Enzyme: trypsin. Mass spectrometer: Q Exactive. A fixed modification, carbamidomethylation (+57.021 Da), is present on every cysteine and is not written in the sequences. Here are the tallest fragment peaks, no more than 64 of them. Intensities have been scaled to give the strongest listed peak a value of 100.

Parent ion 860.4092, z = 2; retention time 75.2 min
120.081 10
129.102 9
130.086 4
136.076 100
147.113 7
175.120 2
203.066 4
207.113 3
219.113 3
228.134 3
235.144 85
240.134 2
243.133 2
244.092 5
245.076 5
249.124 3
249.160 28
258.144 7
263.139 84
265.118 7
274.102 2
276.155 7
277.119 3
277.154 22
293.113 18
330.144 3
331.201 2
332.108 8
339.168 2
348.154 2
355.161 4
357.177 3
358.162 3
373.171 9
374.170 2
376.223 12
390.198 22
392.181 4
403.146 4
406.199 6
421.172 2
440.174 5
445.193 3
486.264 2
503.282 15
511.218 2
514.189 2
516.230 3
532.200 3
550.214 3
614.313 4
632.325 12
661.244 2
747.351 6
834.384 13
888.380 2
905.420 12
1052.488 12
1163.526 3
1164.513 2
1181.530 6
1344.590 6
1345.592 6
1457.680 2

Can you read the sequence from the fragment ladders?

For the precursor at m/z 860.4092 in charge state 2+, the neutral mass is 1718.804 Da.

y ladder, starting at 19.018 for water plus a proton, read from the C-terminus:
y1 147.113: +128.095 = K
y2 276.155: +129.042 = E
y3 390.198: +114.043 = N
y4 503.282: +113.084 = L/I
y5 632.325: +129.043 = E
y6 747.351: +115.026 = D
y7 834.384: +87.033 = S
y8 905.420: +71.036 = A
y9 1052.488: +147.068 = F
y10 1181.530: +129.042 = E
y11 1344.590: +163.060 = Y
y12 1457.680: +113.090 = L/I
From the final y ion to the full peptide (MH+): 262.13 = tentatively V + Y, order unknown

b series, reading in from the N-terminus, initial value a proton (1.007):
b2 263.139: +262.132 = tentatively V + Y, order unknown
b3 376.223: +113.084 = L/I

Result: [262.132]LYEFASDELNEK, incomplete where a mass is shown. I and L are not distinguished.

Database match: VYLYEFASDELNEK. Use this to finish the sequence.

262.132 Da is VY, whose residues add up to 262.132.
The whole peptide comes to 1718.804 Da, against 1718.804 measured.

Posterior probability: 99%
Explained peaks: imm F at 120.081, y1-H2O at 129.102, y1-NH3 at 130.086, imm Y at 136.076, y1 at 147.113, int. SD at 203.066, int. FA at 219.113, int. LN at 228.134, a2 at 235.144, int. EL at 243.133, int. NE at 244.092, int. DE at 245.076, int. EF-CO at 249.124, int. YL-CO at 249.160, y2-H2O at 258.144, b2 at 263.139, int. YE-CO at 265.118, int. ASD at 274.102, y2 at 276.155, int. EF at 277.119, int. YL at 277.154, int. YE at 293.113, int. EFA-H2O at 330.144, int. SDE at 332.108, int. ELN-H2O at 339.168, int. EFA at 348.154, int. ELN at 357.177, int. DEL at 358.162, y3-NH3 at 373.171, b3 at 376.223, y3 at 390.198, int. ASDE at 403.146, int. LYE at 406.199, int. FASD at 421.172, int. SDEL at 445.193, y4 at 503.282, int. YEFA at 511.218, y5-H2O at 614.313, y5 at 632.325, y6 at 747.351, y7 at 834.384, y8 at 905.420, y9 at 1052.488, y10-H2O at 1163.526, y10-NH3 at 1164.513, y10 at 1181.530, y11 at 1344.590, y11 M+1 at 1345.592, y12 at 1457.680